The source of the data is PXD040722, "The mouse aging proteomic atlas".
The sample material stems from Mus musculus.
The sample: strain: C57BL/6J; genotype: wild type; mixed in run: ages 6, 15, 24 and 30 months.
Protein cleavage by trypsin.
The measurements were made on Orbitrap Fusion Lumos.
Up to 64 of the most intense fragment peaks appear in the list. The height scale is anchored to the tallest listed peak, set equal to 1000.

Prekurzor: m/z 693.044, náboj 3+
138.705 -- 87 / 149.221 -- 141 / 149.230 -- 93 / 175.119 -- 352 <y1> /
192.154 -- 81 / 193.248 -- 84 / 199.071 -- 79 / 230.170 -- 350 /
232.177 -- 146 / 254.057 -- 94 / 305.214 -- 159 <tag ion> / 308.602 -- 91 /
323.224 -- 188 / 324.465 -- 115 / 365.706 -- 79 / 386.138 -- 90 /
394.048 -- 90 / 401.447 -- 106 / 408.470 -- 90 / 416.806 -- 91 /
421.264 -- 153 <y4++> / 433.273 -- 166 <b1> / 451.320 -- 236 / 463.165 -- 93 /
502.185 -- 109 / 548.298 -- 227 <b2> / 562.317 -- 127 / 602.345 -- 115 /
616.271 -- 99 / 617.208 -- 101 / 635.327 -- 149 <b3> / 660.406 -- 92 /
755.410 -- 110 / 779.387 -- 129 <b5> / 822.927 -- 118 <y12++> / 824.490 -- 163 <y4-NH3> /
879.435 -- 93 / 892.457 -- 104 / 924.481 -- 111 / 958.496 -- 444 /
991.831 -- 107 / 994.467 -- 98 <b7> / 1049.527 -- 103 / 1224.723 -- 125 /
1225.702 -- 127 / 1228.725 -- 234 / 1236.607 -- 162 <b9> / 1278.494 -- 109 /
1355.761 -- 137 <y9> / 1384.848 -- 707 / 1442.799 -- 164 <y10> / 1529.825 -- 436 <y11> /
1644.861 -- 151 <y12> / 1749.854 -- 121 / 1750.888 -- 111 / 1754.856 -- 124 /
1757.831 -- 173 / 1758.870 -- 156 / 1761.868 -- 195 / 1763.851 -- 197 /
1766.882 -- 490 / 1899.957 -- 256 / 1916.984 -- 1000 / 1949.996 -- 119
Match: [+304.2071]-QDSSGQSLESFK[+304.2071]R
Confidence: 99%
Formula: C76[13C]14H147N21[15N]4O30
Monoisotopic mass: 2076.1097 Da
Share of listed intensity explained: 25%
Cleavages seen: 8 of 12
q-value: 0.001
Organism: Mus musculus
Neutral mass: 2076.110 Da